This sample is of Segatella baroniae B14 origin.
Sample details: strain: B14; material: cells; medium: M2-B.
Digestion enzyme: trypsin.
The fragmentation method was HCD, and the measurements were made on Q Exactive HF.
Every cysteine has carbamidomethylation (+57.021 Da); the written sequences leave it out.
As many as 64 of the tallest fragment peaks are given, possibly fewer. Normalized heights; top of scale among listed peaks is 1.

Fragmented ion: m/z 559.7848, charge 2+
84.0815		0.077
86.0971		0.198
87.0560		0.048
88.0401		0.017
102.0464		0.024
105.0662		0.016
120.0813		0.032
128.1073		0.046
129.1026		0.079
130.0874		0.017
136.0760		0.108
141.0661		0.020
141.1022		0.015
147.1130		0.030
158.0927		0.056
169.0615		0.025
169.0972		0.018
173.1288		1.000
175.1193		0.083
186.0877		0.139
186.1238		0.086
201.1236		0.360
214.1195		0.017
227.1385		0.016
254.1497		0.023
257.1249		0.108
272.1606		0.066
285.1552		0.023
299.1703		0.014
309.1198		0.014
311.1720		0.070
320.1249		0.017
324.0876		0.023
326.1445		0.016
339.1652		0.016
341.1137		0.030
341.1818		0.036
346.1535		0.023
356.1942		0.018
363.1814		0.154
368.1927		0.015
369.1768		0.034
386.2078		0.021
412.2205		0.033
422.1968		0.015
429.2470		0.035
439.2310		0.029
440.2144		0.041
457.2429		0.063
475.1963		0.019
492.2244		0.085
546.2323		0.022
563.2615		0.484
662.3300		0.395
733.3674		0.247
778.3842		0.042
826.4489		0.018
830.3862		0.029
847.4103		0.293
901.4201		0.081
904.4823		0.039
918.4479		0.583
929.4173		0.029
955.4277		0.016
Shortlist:
  SIANAVAEGMR (confidence 99%)
Molecular formula: C45H79N15O16S
Monoisotopic mass: 1117.5550 Da
Mass error: +0.0 ppm
Source protein: Glutamate--ammonia ligase (glnA, D8DW00)
Position in protein: 66-76
Taxon: Segatella baroniae
Precursor neutral mass: 1117.555 Da
Fragment matches:
175.1193 y1
363.1814 y3
492.2244 y4
563.2615 y5
662.3300 y6
733.3674 y7
847.4103 y8
918.4479 y9
201.1236 b2
272.1606 b3
386.2078 b4
457.2429 b5
158.0927 y1-NH3
346.1535 y3-NH3
475.1963 y4-NH3
546.2323 y5-NH3
830.3862 y8-NH3
901.4201 y9-NH3
254.1497 b3-H2O
368.1927 b4-H2O
369.1768 b4-NH3
439.2310 b5-H2O
440.2144 b5-NH3
173.1288 a2
429.2470 a5
186.0877 int AN
257.1249 int ANA
285.1552 int NAV
299.1703 int IAN
356.1942 int ANAV
86.0971 imm. L/I
87.0560 imm. N